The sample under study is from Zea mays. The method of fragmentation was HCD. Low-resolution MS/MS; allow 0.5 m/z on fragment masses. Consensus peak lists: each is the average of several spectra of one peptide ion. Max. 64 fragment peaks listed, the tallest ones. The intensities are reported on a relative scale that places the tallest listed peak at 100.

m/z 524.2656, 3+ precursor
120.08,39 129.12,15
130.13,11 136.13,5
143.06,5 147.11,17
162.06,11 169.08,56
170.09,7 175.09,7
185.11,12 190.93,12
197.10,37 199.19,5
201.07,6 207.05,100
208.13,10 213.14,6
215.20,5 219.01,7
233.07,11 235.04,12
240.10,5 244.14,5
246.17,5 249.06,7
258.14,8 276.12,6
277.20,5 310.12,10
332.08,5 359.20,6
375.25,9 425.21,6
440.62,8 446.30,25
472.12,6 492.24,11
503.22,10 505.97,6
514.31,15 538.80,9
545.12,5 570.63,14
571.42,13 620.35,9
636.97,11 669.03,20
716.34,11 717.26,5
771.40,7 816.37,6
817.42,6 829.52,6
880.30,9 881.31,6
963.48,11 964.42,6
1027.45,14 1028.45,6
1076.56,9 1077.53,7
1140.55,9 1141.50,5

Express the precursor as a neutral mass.
Result 1569.775 Da; calc: (m/z − 1.00728) × 3.

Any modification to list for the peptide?
Yes. Modification entry: oxidation on M8.

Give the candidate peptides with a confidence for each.
* SFPVLFDM(ox)DKVEK, near certain

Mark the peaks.
147.11  y1 +K
276.12  y2 +E
375.25  y3 +V
503.22  y4 +K
880.30  y7 +DM(ox)D
1027.45  y8 +F
514.31  y8++
1140.55  y9 +L
570.63  y9++
620.35  y10++ +V
669.03  y11++ +P
446.30  y11+++
235.04  b2 +SF
332.08  b3 +P
129.12  y1-H2O
258.14  y2-H2O
207.05  a2
120.08  F immonium
1028.45  y8 isotope
1141.50  y9 isotope

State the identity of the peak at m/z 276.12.
The signal at m/z 276.12 corresponds to y2, namely the last 2 residues (EK), charge 1+.

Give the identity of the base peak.
Ion: a2. m/z: 207.05. Corresponds to the first 2 residues (SF), charge 1+, minus CO.

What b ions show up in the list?
b2 and b3.